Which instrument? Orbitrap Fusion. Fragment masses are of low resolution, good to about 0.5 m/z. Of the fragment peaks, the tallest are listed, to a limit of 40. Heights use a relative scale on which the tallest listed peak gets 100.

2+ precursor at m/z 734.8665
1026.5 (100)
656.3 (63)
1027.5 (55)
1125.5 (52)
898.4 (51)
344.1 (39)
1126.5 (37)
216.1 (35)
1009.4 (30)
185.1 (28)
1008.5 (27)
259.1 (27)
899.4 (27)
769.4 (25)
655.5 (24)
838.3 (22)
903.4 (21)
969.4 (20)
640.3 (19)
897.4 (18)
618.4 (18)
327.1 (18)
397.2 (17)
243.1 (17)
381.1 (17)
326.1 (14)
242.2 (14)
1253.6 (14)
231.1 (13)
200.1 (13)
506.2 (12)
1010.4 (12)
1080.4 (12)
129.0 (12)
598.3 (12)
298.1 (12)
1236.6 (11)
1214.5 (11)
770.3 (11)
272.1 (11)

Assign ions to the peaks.
185.1 (y1) | 298.1 (y2) | 397.2 (y3) | 640.3 (y5) | 769.4 (y6) | 898.4 (y7) | 1026.5 (y8) | 1125.5 (y9) | 1253.6 (y10) | 216.1 (b2) | 344.1 (b3) | 1008.5 (y8-H2O) | 1009.4 (y8-NH3) | 1236.6 (y10-NH3) | 618.4 (y10-H2O++) | 326.1 (b3-H2O) | 327.1 (b3-NH3) | 770.3 (y6 iso1) | 899.4 (y7 iso1) | 1010.4 (y8-NH3 iso1) | 1027.5 (y8 iso1) | 1126.5 (y9 iso1)

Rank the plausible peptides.
  TNQVQEENEVLR(+10)	99%